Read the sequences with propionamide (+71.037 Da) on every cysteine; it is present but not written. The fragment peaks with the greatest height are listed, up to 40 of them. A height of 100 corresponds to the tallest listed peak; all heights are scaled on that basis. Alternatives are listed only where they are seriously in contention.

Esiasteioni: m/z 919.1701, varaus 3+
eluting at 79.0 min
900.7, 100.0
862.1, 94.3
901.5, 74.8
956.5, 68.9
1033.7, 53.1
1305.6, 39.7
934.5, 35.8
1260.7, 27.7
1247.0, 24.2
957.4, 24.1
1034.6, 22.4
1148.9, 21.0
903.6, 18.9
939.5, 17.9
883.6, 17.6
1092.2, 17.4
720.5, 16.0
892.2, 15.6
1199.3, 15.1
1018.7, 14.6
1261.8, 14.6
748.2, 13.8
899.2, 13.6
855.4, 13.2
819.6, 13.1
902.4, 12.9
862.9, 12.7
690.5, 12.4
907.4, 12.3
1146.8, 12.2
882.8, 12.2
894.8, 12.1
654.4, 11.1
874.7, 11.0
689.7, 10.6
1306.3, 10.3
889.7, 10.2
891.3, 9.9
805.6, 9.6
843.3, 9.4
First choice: LQNEPM(+15.99)NIPETLVNLVDVFITLVK
ID confidence: probable
Other candidates: -
Modifications: oxidation on M6
Molecular formula: C125H207N29O38S
Theoretical neutral mass: 2754.4878 Da
Precursor mass error: +0.3 ppm
Matched intensity: 64%
Bonds covered: 12 of 23
Precursor neutral mass: 2754.488 Da
Residues whose order the peaks leave open: L1-N7, P9-V13, L22-V23
Explained peaks:
720.5 y6
805.6 b14++
819.6 y7
843.3 b7
862.1 b15++
900.7 y16++
934.5 y8
956.5 b8
957.4 b8 isotope
1018.7 b18++
1033.7 y9
1034.6 y9 isotope
1092.2 b19++
1146.8 y10
1148.9 b20++
1199.3 b21++
1260.7 y11
1261.8 y11 isotope
1305.6 b23++

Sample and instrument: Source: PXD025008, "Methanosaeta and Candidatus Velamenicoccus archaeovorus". The sample: run type: fraction series; organism: Methanosaeta and Candidatus Velamenicoccus archaeovorus (enrichment culture); material: cells; medium: methanogenic medium with limonene as carbon source; fraction: gel slice 02. The digestion used trypsin. Peptides were fragmented with CID and the spectra were recorded on LTQ Orbitrap Velos. Low-resolution MS/MS; allow 0.5 m/z on fragment masses.